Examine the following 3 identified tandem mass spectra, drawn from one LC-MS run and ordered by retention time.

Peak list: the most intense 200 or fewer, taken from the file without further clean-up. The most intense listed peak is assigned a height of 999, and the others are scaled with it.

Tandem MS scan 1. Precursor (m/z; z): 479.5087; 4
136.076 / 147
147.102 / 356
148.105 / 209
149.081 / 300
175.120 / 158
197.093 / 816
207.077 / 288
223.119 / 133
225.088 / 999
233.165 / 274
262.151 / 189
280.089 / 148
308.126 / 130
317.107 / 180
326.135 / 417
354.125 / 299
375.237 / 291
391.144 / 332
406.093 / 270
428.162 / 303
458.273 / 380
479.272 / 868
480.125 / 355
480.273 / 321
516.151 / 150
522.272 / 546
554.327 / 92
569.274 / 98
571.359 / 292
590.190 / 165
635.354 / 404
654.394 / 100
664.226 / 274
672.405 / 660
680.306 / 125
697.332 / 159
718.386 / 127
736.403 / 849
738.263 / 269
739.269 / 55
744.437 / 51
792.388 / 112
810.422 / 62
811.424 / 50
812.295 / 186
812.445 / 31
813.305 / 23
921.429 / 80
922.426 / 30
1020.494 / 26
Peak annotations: 175.120 -> y1 +R, 792.388 -> y7, 921.429 -> y8 +E, 1020.494 -> y9 +V, 554.327 -> b5, 922.426 -> y8 isotope
Plausible peptides:
  NKPTLILDVEGTDSKER | probable, 90%

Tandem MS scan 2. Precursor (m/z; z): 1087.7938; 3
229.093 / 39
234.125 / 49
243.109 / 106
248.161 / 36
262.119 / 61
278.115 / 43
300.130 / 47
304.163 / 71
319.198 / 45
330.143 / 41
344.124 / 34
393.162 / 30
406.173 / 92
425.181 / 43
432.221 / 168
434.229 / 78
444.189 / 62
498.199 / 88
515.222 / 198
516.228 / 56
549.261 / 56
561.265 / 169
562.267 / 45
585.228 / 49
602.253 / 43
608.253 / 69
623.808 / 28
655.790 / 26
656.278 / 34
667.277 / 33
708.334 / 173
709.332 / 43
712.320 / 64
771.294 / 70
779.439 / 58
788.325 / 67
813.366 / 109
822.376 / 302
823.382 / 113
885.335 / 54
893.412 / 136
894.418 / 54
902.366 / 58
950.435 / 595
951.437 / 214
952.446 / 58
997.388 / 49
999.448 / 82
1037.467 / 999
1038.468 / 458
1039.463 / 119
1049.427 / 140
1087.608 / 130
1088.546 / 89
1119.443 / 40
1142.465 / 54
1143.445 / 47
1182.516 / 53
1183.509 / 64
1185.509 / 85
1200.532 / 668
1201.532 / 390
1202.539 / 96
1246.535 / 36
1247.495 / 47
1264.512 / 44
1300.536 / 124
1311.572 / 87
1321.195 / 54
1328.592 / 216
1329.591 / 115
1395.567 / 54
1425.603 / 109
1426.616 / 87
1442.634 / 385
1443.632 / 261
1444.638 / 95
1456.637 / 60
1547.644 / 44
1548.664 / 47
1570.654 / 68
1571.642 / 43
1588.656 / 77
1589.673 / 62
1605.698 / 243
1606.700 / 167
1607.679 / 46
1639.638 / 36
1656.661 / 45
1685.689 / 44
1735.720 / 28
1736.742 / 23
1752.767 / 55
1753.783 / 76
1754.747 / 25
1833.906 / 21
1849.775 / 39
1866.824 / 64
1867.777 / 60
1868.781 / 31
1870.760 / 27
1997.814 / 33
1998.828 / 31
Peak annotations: 304.163 -> y2 +ER, 432.221 -> y3 +Q, 561.265 -> y4 +E, 708.334 -> y5 +F, 822.376 -> y6 +N, 893.412 -> y7 +A, 950.435 -> y8 +G, 1037.467 -> y9 +S, 1200.532 -> y10 +Y, 1328.592 -> y11 +Q, 1442.634 -> y12 +N, 1605.698 -> y13 +Y, 1752.767 -> y14 +F, 1866.824 -> y15 +N, 330.143 -> b3 +SQN, 444.189 -> b4 +N, 515.222 -> b5 +A, 602.253 -> b6 +S, 788.325 -> b8 +GE, 902.366 -> b9 +N, 1049.427 -> b10 +F, 1264.512 -> b12 +SQ, 1395.567 -> b13 +M, 1656.661 -> b15 +NF, 1182.516 -> y10-H2O, 1183.509 -> y10-NH3, 1311.572 -> y11-NH3, 655.790 -> y11-H2O 2+, 656.278 -> y11-NH3 2+, 1425.603 -> y12-NH3, 1588.656 -> y13-NH3, 1849.775 -> y15-NH3, 498.199 -> b5-NH3, 585.228 -> b6-NH3, 771.294 -> b8-NH3, 885.335 -> b9-NH3, 1119.443 -> b11-NH3, 1247.495 -> b12-NH3, 1639.638 -> b15-NH3, 229.093 -> int NN, 234.125 -> int NF-CO, 243.109 -> int QN, 262.119 -> int NF, 278.115 -> int YN, 300.130 -> int NNA, 393.162 -> int MNF, 406.173 -> int YNQ, 425.181 -> int NFY, 516.228 -> b5 isotope, 562.267 -> y4 isotope, 709.332 -> y5 isotope, 823.382 -> y6 isotope, 894.418 -> y7 isotope, 951.437 -> y8 isotope, 952.446 -> y8 2nd isotope, 1038.468 -> y9 isotope, 1039.463 -> y9 2nd isotope, 1201.532 -> y10 isotope, 1202.539 -> y10 2nd isotope, 1329.591 -> y11 isotope, 1426.616 -> y12-NH3 isotope, 1443.632 -> y12 isotope, 1444.638 -> y12 2nd isotope, 1589.673 -> y13-NH3 isotope, 1606.700 -> y13 isotope, 1753.783 -> y14 isotope
Plausible peptides:
  SQNNASGENFSQMNFYNQYSGANFEQER | secure, 99%

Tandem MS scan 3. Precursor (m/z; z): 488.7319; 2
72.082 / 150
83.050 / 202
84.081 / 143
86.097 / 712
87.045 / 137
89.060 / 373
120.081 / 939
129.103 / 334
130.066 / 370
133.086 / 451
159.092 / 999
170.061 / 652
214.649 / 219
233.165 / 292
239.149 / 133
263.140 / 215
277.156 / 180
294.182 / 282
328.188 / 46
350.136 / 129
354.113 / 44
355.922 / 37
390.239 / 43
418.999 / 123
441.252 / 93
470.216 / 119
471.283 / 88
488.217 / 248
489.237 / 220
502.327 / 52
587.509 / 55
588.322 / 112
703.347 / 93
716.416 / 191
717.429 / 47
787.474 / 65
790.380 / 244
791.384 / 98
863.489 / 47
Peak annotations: 294.182 -> y2 +FK, 441.252 -> y3 +F, 588.322 -> y4 +F, 703.347 -> y5 +D, 790.380 -> y6 +S, 129.103 -> y1-H2O, 277.156 -> y2-NH3, 350.136 -> int SDF, 84.081 -> K-NH3 immonium, 120.081 -> F immonium, 159.092 -> W immonium, 791.384 -> y6 isotope
Plausible peptides:
  WSDFFFK | secure, 99%

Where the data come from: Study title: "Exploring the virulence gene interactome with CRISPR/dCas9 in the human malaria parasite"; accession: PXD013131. Organism: Plasmodium falciparum 3D7. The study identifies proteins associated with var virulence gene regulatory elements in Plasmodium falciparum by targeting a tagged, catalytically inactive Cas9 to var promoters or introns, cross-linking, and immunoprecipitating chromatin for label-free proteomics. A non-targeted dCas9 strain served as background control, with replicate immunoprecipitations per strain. Sample details: strain: 3D7. Peptides were generated by digestion with trypsin. The instrument in this experiment was Q Exactive HF-X; ions were fragmented by HCD.